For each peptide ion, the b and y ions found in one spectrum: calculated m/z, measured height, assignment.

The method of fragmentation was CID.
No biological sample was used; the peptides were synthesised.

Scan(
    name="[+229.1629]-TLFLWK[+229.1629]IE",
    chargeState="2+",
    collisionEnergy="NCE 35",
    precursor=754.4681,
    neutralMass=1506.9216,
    productMz=np.array([331.218, 444.302, 591.370, 618.402, 624.399, 680.941, 704.454, 804.482, 890.534, 917.566, 1064.634, 1177.718]),
    abundance=np.array([100, 160, 250, 180, 999, 939, 290, 290, 120, 220, 200, 110]),
    assignment=["b1", "b2", "b3", "y3", "b6++", "b7++", "b4", "y4", "b5", "y5", "y6", "y7"]
)

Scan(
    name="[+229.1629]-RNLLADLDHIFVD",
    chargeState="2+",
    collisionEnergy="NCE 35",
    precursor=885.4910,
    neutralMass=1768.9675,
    productMz=np.array([380.182, 386.271, 429.721, 456.777, 500.314, 513.319, 522.753, 570.832, 579.295, 613.398, 630.325, 639.362, 692.859, 695.904, 726.482, 745.352, 769.438, 797.519, 818.972, 858.436, 912.546, 973.463, 1025.630, 1044.500, 1140.657, 1157.584, 1277.716, 1390.800]),
    abundance=np.array([90, 20, 10, 90, 10, 30, 10, 699, 10, 40, 370, 440, 10, 739, 110, 20, 999, 110, 829, 150, 529, 30, 60, 30, 689, 10, 40, 10]),
    assignment=["y3", "b1", "y7++", "b6++", "b2", "b7++", "y9++", "b8++", "y10++", "b3", "y5", "b9++", "y12++", "b10++", "b4", "y6", "b11++", "b5", "b12++", "y7", "b6", "y8", "b7", "y9", "b8", "y10", "b9", "b10"]
)

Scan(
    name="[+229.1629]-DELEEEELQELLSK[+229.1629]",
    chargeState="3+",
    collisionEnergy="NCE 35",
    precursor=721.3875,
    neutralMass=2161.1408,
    productMz=np.array([376.276, 463.308, 473.792, 474.240, 576.392, 587.324, 659.377, 689.476, 818.518, 845.409, 946.577, 974.452, 1103.494, 1216.578, 1344.637]),
    abundance=np.array([916, 999, 42, 21, 437, 83, 21, 187, 62, 42, 21, 62, 146, 146, 21]),
    assignment=["y1", "y2", "y6++", "b2", "y3", "b3", "y9++", "y4", "y5", "b5", "y6", "b6", "b7", "b8", "b9"]
)

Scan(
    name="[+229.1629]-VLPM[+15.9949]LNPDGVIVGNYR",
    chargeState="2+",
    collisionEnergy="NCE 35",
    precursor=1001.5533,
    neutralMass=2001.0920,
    productMz=np.array([329.239, 442.323, 509.247, 608.315, 686.411, 721.399, 732.369, 780.896, 799.495, 837.438, 877.489, 913.538, 992.516, 1089.569, 1125.618, 1203.612, 1281.707, 1316.696, 1394.792, 1493.860, 1560.784, 1673.868]),
    abundance=np.array([240, 500, 100, 60, 40, 80, 20, 60, 40, 60, 999, 180, 100, 340, 380, 140, 40, 40, 20, 40, 360, 60]),
    assignment=["b1", "b2", "y4", "y5", "b4", "y6", "y13++", "y14++", "b5", "y15++", "y8", "b6", "y9", "y10", "b8", "y11", "b10", "y12", "b11", "b12", "y14", "y15"]
)

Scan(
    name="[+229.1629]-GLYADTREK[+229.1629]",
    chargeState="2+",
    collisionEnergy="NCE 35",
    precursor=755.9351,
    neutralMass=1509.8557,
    productMz=np.array([287.192, 376.276, 381.737, 400.276, 474.769, 503.780, 505.318, 556.301, 563.339, 568.301, 612.843, 634.376, 661.419, 749.403, 762.467, 877.494, 948.531, 1006.552, 1111.594, 1135.594, 1224.679]),
    abundance=np.array([40, 140, 40, 70, 20, 40, 70, 30, 90, 60, 60, 100, 90, 789, 999, 60, 40, 20, 60, 60, 20]),
    assignment=["b1", "y1", "y4++", "b2", "y6++", "b7++", "y2", "y7++", "b3", "b8++", "y8++", "b4", "y3", "b5", "y4", "y5", "y6", "b7", "y7", "b8", "y8"]
)

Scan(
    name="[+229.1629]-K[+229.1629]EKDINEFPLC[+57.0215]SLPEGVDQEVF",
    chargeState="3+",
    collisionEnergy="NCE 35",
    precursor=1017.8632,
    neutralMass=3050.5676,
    productMz=np.array([480.300, 522.256, 536.842, 587.428, 593.863, 637.283, 658.385, 716.471, 731.919, 736.351, 780.445, 793.373, 836.987, 844.566, 917.003, 922.415, 959.593, 960.519, 1019.468, 1065.587, 1072.677, 1130.108, 1132.552, 1158.619, 1186.720, 1208.153, 1219.584, 1233.081, 1265.667, 1315.762, 1329.696, 1379.615, 1394.217, 1462.831, 1589.752, 1736.820]),
    abundance=np.array([90, 10, 40, 30, 90, 20, 260, 30, 999, 20, 60, 50, 430, 70, 410, 50, 150, 430, 10, 30, 30, 390, 90, 120, 30, 699, 60, 20, 230, 40, 120, 70, 130, 70, 120, 20]),
    assignment=["b4++", "y4", "b5++", "b1", "b6++", "y5", "b7++", "b2", "b8++", "y6", "b9++", "y7", "b10++", "b3", "b11++", "y8", "b4", "b12++", "y9", "b14++", "b5", "b15++", "y10", "b16++", "b6", "b17++", "y11", "y21++", "b18++", "b7", "b19++", "y12", "b20++", "b8", "y14", "y15"]
)

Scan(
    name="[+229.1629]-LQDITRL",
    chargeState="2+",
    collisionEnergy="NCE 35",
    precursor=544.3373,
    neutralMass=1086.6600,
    productMz=np.array([343.254, 389.251, 471.313, 478.790, 502.335, 586.340, 617.362, 699.424, 745.420, 800.472]),
    abundance=np.array([67, 133, 67, 244, 821, 999, 44, 155, 111, 89]),
    assignment=["b1", "y3", "b2", "b6++", "y4", "b3", "y5", "b4", "y6", "b5"]
)

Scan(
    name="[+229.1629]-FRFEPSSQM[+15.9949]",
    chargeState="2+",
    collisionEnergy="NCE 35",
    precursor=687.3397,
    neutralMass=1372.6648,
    productMz=np.array([294.112, 377.239, 381.144, 405.229, 453.755, 468.176, 497.271, 499.224, 533.340, 540.787, 565.229, 604.817, 680.408, 809.451, 841.340, 906.503, 993.536, 997.441, 1080.568, 1208.626]),
    abundance=np.array([30, 20, 60, 160, 100, 50, 60, 40, 90, 80, 699, 779, 180, 999, 20, 20, 90, 20, 110, 120]),
    assignment=["y2", "b1", "y3", "b4++", "b5++", "y4", "b6++", "y8++", "b2", "b7++", "y5", "b8++", "b3", "b4", "y7", "b5", "b6", "y8", "b7", "b8"]
)

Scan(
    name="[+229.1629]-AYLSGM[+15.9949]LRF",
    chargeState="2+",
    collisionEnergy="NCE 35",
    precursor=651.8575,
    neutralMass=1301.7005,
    productMz=np.array([301.207, 464.271, 569.318, 577.355, 868.444, 1002.508]),
    abundance=np.array([250, 500, 999, 500, 250, 250]),
    assignment=["b1", "b2", "b8++", "b3", "b6", "y8"]
)

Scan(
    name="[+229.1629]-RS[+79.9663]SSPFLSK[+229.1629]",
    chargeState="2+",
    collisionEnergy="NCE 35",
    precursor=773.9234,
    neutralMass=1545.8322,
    productMz=np.array([362.234, 376.276, 386.271, 412.697, 463.308, 497.792, 542.773, 553.270, 576.392, 581.291, 586.289, 640.302, 723.460, 727.334, 820.513, 824.386, 907.545, 971.455, 994.577, 1084.539, 1161.575, 1171.571]),
    abundance=np.array([10, 380, 300, 30, 350, 20, 220, 10, 180, 10, 290, 90, 130, 559, 999, 40, 260, 80, 330, 200, 120, 40]),
    assignment=["y4++", "y1", "b1", "b5++", "y2", "y7++", "b7++", "b2", "y3", "y8++", "b8++", "b3", "y4", "b4", "y5", "b5", "y6", "b6", "y7", "b7", "y8", "b8"]
)

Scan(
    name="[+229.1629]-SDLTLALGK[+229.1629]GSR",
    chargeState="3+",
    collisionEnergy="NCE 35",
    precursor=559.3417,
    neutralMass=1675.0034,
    productMz=np.array([175.119, 317.202, 319.172, 338.719, 367.230, 423.772, 432.229, 459.290, 515.832, 545.313, 566.356, 622.898, 646.361, 676.430, 679.426, 680.411, 707.937, 733.452, 751.453, 759.445, 830.482, 846.536, 917.573, 943.566, 1000.588, 1030.657, 1131.705]),
    abundance=np.array([50, 40, 30, 20, 50, 80, 480, 90, 50, 440, 60, 999, 210, 20, 170, 180, 90, 110, 260, 949, 240, 50, 50, 30, 10, 20, 10]),
    assignment=["y1", "b1", "y3", "y4++", "y5++", "y6++", "b2", "y7++", "y8++", "b3", "y9++", "y10++", "b4", "y4", "b9++", "y11++", "b10++", "y5", "b11++", "b5", "b6", "y6", "y7", "b7", "b8", "y8", "y9"]
)